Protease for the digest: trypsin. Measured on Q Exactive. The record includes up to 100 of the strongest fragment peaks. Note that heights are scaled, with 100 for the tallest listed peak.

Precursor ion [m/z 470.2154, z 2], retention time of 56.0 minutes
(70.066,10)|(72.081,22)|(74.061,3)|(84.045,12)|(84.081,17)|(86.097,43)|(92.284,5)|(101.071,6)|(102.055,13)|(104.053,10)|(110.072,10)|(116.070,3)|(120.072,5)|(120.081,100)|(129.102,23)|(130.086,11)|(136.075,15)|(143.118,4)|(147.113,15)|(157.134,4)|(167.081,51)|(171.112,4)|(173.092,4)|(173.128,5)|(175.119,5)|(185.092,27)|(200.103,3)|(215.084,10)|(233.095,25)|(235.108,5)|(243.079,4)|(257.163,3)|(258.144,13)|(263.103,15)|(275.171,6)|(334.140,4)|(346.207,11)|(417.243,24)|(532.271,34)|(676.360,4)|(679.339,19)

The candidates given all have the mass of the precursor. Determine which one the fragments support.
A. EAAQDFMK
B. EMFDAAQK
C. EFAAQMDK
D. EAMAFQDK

Best fit: B
Tally of matched b and y ions: 1 for A, 6 for B, 1 for C and 1 for D.

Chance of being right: 0.99
Annotated peaks:
- 84.045: immonium E-H2O
- 84.081: immonium K-NH3
- 101.071: immonium Q
- 102.055: a1
- 104.053: immonium M
- 120.081: immonium F
- 129.102: y1-H2O
- 130.086: y1-NH3
- 147.113: y1
- 200.103: internal AQ
- 233.095: a2
- 235.108: internal FD-CO
- 243.079: b2-H2O
- 258.144: y2-NH3
- 263.103: internal FD
- 275.171: y2
- 334.140: internal FDA
- 346.207: y3
- 417.243: y4
- 532.271: y5
- 679.339: y6